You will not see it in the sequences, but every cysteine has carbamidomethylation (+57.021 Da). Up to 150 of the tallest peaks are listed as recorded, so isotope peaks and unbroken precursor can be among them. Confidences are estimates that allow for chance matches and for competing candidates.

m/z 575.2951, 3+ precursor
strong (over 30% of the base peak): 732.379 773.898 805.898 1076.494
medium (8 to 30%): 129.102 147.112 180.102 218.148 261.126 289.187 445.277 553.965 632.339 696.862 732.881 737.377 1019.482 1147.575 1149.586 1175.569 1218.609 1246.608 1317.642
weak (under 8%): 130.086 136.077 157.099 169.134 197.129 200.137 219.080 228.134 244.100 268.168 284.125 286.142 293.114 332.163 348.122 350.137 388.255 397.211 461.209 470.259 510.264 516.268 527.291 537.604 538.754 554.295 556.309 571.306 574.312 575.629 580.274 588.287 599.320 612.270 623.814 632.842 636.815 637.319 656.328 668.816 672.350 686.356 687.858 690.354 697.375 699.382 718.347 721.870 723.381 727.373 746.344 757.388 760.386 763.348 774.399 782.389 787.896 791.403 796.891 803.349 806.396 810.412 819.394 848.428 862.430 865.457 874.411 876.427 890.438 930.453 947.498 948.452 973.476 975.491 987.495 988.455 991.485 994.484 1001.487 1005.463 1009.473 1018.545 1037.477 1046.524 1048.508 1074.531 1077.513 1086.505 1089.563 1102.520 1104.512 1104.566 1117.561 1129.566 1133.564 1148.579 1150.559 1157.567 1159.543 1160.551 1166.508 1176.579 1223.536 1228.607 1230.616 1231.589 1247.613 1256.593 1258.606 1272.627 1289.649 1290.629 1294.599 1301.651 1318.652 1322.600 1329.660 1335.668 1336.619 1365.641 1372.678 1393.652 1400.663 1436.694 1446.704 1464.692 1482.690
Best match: IM[+15.9949]AEIREQYEGVAAK [99%]
Mods: oxidation on M2; Elemental formula: C74H122N20O25S; Precursor error: +1.4 ppm; Cleavages seen: 12 of 14
Identified fragments:
y13++: 732.379
y14++: 805.898
y14-CH4SO++: 773.898
y11++: 632.339
b2: 261.126
y3: 289.187
p-CH4SO+++: 553.965
y13++ isotope: 732.881
y12++: 696.862
y2: 218.148
y5: 445.277
y7: 737.377
y1: 147.112
y1-H2O: 129.102
b2-CH4SO: 197.129
y14++ isotope: 806.396
y1-NH3: 130.086
b3: 332.163
y14-CH4SO++ isotope: 774.399
b11++: 668.816
b11-CH4SO: 1272.627
b11: 1336.619
b4: 461.209
p-CH4SO+++ isotope: 554.295
y11++ isotope: 632.842
internal-M[+15.9949]AE: 348.122
y9: 994.484
b8: 987.495
y13-H2O++: 723.381
b3-CH4SO: 268.168
y10-NH3: 1133.564
y14+++: 537.604
y12-H2O++: 687.858
b9: 1150.559
internal-GVA: 228.134
Imm-Y: 136.077
internal-M[+15.9949]A: 219.080
internal-YE: 293.114
y14-H2O++: 796.891
b4-CH4SO: 397.211
y6-H2O: 556.309
internal-YEG: 350.137
y4: 388.255
internal-IREQ: 527.291
internal-EGV: 286.142
b12++: 718.347

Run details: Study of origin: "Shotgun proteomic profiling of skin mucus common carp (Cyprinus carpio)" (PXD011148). This sample is of Cyprinus carpio origin. Sample details: material: skin mucus; treatment: Ichthyophthirius multifiliis exposure by cohabitation; time: 1 day post-exposure; group: exposed 1 day. Proteolysis was carried out with trypsin. MS/MS acquired on TripleTOF 5600.